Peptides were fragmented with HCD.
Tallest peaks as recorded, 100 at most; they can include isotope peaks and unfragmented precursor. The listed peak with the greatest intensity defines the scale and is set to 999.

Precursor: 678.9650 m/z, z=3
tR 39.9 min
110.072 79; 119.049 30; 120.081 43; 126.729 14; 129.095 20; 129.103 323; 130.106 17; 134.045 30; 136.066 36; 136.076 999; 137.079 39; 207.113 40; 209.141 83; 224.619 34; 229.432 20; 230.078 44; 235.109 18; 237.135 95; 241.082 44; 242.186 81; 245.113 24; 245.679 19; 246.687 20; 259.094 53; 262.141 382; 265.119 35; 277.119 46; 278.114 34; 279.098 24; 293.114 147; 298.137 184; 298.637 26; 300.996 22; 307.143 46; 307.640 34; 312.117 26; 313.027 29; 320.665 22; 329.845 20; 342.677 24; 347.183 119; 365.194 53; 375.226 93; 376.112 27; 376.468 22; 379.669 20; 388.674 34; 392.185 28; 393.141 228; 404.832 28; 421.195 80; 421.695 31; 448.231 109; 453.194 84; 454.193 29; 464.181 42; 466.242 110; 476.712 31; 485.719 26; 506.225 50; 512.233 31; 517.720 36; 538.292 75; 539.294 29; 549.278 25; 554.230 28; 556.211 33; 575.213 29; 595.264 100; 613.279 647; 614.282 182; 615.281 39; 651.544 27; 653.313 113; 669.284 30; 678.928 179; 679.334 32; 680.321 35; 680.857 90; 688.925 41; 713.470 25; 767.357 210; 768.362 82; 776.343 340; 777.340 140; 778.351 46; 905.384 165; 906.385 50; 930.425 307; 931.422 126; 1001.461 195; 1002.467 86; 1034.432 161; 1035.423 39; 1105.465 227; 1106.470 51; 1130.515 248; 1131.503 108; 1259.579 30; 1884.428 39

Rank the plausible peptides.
{"HVQTM(ox)YEEAYNDYLKD": "99%"}

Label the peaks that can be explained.
- 134.05: y1 +D
- 262.14: y2 +K
- 375.23: y3 +L
- 538.29: y4 +Y
- 653.31: y5 +D
- 767.36: y6 +N
- 930.43: y7 +Y
- 1001.46: y8 +A
- 237.14: b2 +HV
- 365.19: b3 +Q
- 466.24: b4 +T
- 613.28: b5 +M(ox)
- 307.14: b5++
- 776.34: b6 +Y
- 388.67: b6++
- 905.38: b7 +E
- 453.19: b7++
- 1034.43: b8 +E
- 517.72: b8++
- 1105.47: b9 +A
- 245.11: y2-NH3
- 347.18: b3-H2O
- 448.23: b4-H2O
- 224.62: b4-H2O++
- 549.28: b5-CH4SO
- 595.26: b5-H2O
- 298.14: b5-H2O++
- 379.67: b6-H2O++
- 209.14: a2
- 207.11: int(AY-CO)
- 230.08: int(ND)
- 235.11: int(AY)
- 241.08: int(EE-H2O)
- 242.19: int(LK)
- 259.09: int(EE)
- 265.12: int(YE-CO)
- 278.11: int(YN)
- 279.10: int(DY)
- 293.11: int(YE)
- 392.19: int(DYL)
- 393.14: int(YND)
- 464.18: int(AYND)
- 506.23: int(NDYL)
- 110.07: H immonium
- 136.08: Y immonium
- 137.08: Y immonium iso1
- 298.64: b5-H2O++ iso1
- 539.29: y4 iso1
- 614.28: b5 iso1
- 615.28: b5 iso2
- 768.36: y6 iso1
- 777.34: b6 iso1
- 906.39: b7 iso1
- 931.42: y7 iso1
- 1002.47: y8 iso1
- 1106.47: b9 iso1